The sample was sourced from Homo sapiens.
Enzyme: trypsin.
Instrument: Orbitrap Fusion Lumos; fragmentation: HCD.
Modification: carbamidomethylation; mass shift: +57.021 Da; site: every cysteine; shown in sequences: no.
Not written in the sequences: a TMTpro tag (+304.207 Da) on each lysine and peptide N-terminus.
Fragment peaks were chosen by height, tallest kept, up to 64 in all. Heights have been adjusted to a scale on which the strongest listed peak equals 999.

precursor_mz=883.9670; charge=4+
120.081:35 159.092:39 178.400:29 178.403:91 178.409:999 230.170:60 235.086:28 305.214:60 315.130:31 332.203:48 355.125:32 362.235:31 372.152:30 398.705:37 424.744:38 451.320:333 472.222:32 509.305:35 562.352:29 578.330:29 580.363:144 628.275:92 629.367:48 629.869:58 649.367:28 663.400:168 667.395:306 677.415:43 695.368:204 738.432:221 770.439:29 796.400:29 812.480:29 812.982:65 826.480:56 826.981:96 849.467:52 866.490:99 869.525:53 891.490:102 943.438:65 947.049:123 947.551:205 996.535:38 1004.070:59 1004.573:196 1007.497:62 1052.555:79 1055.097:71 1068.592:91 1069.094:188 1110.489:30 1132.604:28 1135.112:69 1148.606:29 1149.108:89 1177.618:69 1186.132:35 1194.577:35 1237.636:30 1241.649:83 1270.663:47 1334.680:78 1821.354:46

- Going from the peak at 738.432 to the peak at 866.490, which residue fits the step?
  Spacing 128.058 -> glutamine (Q), residue mass 128.059.

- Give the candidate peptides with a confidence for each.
  GFGEPVLPRPPSLIQNECGQGEQASEK
Estimated confidence: 0.99

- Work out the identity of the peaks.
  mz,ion
120.081,immonium F
305.214,cleaved tag
315.130,int. QGE
362.235,b1
372.152,int. QNE
424.744,y5-H2O^2
451.320,y1
509.305,b2
562.352,y2-H2O
580.363,y2
629.367,b9^2
629.869,b9^2 M+1
667.395,y3
695.368,b4
738.432,y4
826.480,b13^2
826.981,b13^2 M+1
849.467,y5-NH3
866.490,y5
891.490,b6
947.049,b15^2
947.551,b15^2 M+1
1004.070,b16^2
1004.573,b7
1052.555,y7
1068.592,b17^2
1069.094,b17^2 M+1
1148.606,b18^2
1237.636,y9

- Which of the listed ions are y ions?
  y1, y2, y3, y4, y5, y7 and y9.